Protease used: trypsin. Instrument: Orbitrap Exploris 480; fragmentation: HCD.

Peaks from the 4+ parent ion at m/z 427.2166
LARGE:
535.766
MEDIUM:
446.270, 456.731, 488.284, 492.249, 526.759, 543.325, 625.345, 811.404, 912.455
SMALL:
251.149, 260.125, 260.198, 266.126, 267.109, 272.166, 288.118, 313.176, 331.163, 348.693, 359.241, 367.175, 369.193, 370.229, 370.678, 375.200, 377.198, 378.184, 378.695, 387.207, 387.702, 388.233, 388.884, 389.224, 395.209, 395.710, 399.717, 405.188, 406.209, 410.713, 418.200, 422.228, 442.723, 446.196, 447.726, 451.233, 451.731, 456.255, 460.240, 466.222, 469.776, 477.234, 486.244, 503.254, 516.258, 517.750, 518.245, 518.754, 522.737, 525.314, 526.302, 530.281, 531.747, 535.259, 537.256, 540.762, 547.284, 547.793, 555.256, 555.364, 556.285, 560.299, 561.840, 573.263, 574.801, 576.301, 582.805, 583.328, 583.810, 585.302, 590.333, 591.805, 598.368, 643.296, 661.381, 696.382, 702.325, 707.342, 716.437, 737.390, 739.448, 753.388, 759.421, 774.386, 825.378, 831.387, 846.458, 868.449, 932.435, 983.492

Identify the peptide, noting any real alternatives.
#1 EHGVTHLQC(+57.02)TPSLAR (confidence 99%)

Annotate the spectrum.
[(543.325, "y5+"), (446.270, "y4+"), (359.241, "y3+"), (526.302, "y5-NH3+"), (272.166, "y5++"), (591.805, "y10++"), (525.314, "y5-H2O+"), (451.731, "b8++"), (267.109, "b2+"), (442.723, "b8-H2O++"), (531.747, "b9++"), (387.702, "b7++"), (643.296, "b6-H2O+"), (331.163, "b6++"), (573.263, "b10-H2O++"), (582.805, "y10-H2O++"), (405.188, "b4-H2O+"), (378.695, "b7-H2O++"), (522.737, "b9-H2O++"), (774.386, "b7+")]

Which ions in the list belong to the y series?
y3, y4, y5 and y10.